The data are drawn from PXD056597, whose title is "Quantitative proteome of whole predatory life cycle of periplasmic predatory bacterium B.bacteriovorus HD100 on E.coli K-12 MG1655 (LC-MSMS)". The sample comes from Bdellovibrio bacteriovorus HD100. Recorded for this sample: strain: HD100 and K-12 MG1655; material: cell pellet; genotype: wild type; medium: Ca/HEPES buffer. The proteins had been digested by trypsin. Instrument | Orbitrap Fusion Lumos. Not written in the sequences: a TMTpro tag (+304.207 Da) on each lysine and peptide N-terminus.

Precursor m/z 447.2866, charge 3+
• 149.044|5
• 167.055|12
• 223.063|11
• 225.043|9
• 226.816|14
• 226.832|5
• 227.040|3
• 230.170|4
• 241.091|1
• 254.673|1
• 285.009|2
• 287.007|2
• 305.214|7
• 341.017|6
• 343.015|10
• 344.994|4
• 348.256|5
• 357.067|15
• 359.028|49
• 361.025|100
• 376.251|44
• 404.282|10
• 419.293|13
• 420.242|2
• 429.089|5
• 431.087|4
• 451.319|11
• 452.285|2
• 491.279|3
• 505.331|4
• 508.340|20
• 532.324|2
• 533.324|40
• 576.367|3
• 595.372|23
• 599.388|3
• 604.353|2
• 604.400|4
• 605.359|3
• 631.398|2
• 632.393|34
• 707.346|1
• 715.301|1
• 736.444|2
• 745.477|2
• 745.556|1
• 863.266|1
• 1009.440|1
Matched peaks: y1 +K (451.319); y2 +G (508.340); y2²⁺ (254.673); y3 +S (595.372); b1 +V (404.282); b2 +E (533.324); b3 +V (632.393); b4 +L (745.477); a2 (505.331); a3 (604.400); intact tag (305.214)
Rank 1: VEVLSGK (confidence 98%)
Modifications: only the fixed ones; Intensity explained: 31%; Bonds covered: 6 of 6; Species: Bdellovibrio bacteriovorus; Order not fixed by the main ion series: none